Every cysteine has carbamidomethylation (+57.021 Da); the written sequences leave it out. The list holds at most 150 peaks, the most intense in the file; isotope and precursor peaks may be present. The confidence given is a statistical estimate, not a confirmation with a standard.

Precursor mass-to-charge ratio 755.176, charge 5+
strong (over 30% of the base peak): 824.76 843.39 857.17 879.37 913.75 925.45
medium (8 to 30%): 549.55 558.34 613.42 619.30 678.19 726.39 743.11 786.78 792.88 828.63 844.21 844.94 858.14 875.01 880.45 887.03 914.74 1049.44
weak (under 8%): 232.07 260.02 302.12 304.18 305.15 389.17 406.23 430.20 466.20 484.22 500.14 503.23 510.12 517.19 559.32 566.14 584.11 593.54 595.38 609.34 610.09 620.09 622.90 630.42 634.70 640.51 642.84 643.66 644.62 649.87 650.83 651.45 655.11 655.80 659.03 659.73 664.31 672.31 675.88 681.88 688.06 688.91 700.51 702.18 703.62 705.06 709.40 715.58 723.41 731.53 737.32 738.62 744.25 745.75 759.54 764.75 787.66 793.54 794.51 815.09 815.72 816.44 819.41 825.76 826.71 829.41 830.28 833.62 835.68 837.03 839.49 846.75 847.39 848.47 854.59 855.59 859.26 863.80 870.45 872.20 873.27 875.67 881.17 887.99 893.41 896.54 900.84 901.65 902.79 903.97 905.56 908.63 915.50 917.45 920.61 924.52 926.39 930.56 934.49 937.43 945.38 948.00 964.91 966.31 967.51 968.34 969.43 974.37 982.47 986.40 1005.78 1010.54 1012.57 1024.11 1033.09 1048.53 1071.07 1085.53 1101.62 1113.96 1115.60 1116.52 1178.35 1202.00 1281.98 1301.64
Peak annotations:
304.18,y2 +ER
792.88,y14^2
828.63,y15^2 +A
857.17,y16^2 +G
913.75,y17^2 +L
824.76,y22^3
843.39,y23^3 +G
260.02,b2 +CV
389.17,b3 +E
517.19,b4 +Q
1115.60,b9
558.34,b9^2
1301.64,b11 +EG
726.39,b6-NH3
1116.52,b9+i
Candidates:
1. CVEQIIEKDEGPFYTHLGAGPNVAAIREIMEER	99%
Bonds covered: 11 of 32 | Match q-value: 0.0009 | Order not fixed by the main ion series: C1-V2, I5-D9, P12-H16, G20-E31, E32-R33

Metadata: The peptides result from digestion with trypsin. Mass spectrometer: LTQ Orbitrap Elite. Fragmentation method: CID. MS2 resolution: low (0.5 m/z tolerance).